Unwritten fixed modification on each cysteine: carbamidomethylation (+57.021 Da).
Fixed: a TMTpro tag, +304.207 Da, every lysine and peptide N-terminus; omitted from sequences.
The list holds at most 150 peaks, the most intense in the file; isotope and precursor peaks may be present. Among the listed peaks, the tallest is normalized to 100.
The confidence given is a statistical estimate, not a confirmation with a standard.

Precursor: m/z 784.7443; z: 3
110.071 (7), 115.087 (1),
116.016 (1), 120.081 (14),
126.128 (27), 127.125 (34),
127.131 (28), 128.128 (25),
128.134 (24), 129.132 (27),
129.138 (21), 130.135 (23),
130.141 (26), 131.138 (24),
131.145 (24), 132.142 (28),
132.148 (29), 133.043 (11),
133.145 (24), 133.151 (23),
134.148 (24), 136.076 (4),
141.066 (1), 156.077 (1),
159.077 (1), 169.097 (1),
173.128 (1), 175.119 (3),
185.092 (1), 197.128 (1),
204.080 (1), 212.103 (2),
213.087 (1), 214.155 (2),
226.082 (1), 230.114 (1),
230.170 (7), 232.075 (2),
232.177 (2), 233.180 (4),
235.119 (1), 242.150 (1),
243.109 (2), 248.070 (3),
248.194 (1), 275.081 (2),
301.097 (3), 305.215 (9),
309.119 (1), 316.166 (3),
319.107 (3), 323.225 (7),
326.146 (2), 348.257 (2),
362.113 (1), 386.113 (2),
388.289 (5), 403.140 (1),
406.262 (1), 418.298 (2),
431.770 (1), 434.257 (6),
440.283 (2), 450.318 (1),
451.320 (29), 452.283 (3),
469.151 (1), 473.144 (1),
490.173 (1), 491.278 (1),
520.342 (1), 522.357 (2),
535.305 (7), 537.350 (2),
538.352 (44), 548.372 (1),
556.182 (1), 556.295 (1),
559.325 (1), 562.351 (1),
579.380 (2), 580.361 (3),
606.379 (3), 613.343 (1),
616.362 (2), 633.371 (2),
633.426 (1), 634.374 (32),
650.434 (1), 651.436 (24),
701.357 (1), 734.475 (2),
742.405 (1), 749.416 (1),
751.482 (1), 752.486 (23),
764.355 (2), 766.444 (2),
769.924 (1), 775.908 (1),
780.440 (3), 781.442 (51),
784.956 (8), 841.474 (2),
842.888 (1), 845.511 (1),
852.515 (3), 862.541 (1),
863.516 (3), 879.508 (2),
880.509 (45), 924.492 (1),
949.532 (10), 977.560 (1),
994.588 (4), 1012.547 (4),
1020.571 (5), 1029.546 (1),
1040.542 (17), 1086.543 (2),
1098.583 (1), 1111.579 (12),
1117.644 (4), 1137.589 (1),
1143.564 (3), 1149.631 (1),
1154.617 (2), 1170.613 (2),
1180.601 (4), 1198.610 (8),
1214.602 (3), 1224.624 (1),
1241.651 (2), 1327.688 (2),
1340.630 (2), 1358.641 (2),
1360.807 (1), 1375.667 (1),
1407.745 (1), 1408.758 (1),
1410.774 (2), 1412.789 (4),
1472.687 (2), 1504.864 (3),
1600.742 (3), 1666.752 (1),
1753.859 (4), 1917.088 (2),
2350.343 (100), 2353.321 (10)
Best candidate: ETVFVCASCNQTLSK
Confidence in the match: 0.99
Explained intensity: 74%
Cleavages seen: 14 of 14
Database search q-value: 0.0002
Source protein: Protrudin (Zfyve27, Q6P7B7)
Residues: 390-404
Taxon: Rattus norvegicus
Observed mass: 2351.211 Da
Order not shown by the fragments: none
Marked peaks: 451.320 y1+, 538.352 y2+, 651.436 y3+, 752.486 y4+, 994.588 y6+, 1154.617 y7+, 1241.651 y8+, 434.257 b1+, 535.305 b2+, 634.374 b3+, 781.442 b4+, 880.509 b5+, 1040.542 b6+, 1111.579 b7+, 1198.610 b8+, 1358.641 b9+, 1472.687 b10+, 1600.742 b11+, 520.342 y2-H2O+, 633.426 y3-H2O+, 734.475 y4-H2O+, 863.516 y5-NH3+, 431.770 y5-H2O++, 977.560 y6-NH3+, 1137.589 y7-NH3+, 1224.624 y8-NH3+, 616.362 b3-H2O+, 1180.601 b8-H2O+, 1340.630 b9-H2O+, 406.262 a1+, 606.379 a3+, 852.515 a5+, 1012.547 a6+, 1170.613 a8+, 141.066 int(AS-H2O), 159.077 int(AS), 204.080 int(CA-CO), 212.103 int(QT-H2O), 230.114 int(QT), 232.075 int(CA), 243.109 int(NQ), 248.070 int(SC), 275.081 int(CN), 301.097 int(CAS-H2O), 319.107 int(CAS), 362.113 int(SCN), 403.140 int(CNQ), 490.173 int(SCNQ), 120.081 imm. F, 133.043 imm. C(cam), 305.215 cleaved tag, 126.128 tag reporter, 127.125 tag reporter, 127.131 tag reporter, 128.128 tag reporter, 128.134 tag reporter, 129.132 tag reporter, 129.138 tag reporter, 130.135 tag reporter, 130.141 tag reporter, 131.138 tag reporter, 131.145 tag reporter, 132.142 tag reporter, 132.148 tag reporter, 133.145 tag reporter, 133.151 tag reporter, 134.148 tag reporter

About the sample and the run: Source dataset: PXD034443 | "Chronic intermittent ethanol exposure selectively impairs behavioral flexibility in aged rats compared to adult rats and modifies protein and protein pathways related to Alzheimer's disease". The sample comes from Rattus norvegicus. Recorded for this sample: material: hippocampus; time: young adult (8 weeks old at start); tmt mix: ethanol gavage and water gavage rats; fraction: 5. Protease used: trypsin. MS/MS acquired on Q Exactive HF.